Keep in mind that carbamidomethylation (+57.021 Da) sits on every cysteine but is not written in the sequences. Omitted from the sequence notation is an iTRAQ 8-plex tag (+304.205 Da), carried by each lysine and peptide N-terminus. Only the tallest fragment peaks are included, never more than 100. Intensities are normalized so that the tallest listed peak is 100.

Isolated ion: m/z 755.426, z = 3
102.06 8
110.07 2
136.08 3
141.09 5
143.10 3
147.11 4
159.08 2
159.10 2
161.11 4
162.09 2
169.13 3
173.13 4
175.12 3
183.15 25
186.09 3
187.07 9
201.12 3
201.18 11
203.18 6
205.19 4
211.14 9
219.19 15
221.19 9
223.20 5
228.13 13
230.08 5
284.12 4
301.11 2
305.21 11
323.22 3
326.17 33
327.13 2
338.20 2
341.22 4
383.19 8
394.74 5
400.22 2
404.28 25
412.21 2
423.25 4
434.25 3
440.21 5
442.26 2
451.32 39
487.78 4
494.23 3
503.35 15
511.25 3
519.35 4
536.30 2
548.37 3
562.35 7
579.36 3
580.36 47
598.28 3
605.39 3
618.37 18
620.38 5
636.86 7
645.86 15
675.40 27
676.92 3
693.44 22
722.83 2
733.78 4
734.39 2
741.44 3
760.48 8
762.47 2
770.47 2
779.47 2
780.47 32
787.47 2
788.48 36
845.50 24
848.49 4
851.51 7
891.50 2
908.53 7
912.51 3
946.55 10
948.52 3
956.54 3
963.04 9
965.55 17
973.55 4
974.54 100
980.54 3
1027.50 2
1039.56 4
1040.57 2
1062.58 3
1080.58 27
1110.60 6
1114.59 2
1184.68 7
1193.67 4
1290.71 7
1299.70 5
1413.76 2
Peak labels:
| m/z | ion |
|---|---|
| 974.54 | b7 |
| 580.36 | y2 |
| 451.32 | y1 |
| 788.48 | b5 |
| 326.17 | internal PID |
| 780.47 | y4 |
| 675.40 | b4 |
| 1080.58 | y8 |
| 183.15 | internal PI-CO |
| 404.28 | b1 |
| 845.50 | b6 |
| 693.44 | y3 |
| 618.37 | b3 |
| 965.55 | y7 |
| 503.35 | b2 |
| 645.86 | y10^2 |
| 228.13 | internal GIG |
| 305.21 | whole tag |
| 946.55 | a7 |
| 187.07 | internal GQ(+0.98) |
| 211.14 | internal PI |
| 102.06 | imm. E |
| 760.48 | a5 |
| 383.19 | internal PIDG |
| 1184.68 | b9 |
| 562.35 | y2-H2O |
| 851.51 | y5 |
| 908.53 | y6 |
| 636.86 | y10-H2O^2 |
| 1290.71 | y10 |
| 230.08 | internal DGG |
| 440.21 | internal PIDGG |
| 1299.70 | b10 |
| 173.13 | internal SL-CO |
| 284.12 | internal GQ(+0.98)P |
| 1193.67 | y9 |
| 948.52 | y7-NH3 |
| 1062.58 | y8-H2O |
| 201.12 | internal SL |
| 186.09 | internal GGA |
| 511.25 | internal PIDGGA |
| 956.54 | b7-H2O |
| 301.11 | internal DGGA |
| 159.08 | internal AS |
| 891.50 | y6-NH3 |
| 1413.76 | b12 |
| 762.47 | y4-H2O |
| 770.47 | b5-H2O |
Candidate peptides: {"VVDGIGQ(+0.98)PIDGGASLEK": "99%"}
Chemical formula: C85[13C]14H166N24[15N]2O33
Calculated monoisotopic mass: 2263.2521 Da
Cleavages seen: 16 of 16
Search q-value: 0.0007
Stretches of unproven order: none

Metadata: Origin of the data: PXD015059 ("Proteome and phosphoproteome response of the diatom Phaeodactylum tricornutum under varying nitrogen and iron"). organism=Phaeodactylum tricornutum. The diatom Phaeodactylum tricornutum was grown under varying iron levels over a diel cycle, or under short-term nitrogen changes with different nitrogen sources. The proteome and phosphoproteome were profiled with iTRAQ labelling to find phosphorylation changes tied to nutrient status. The peptides come from proteins digested with trypsin. The peptides were measured on LTQ Orbitrap Velos.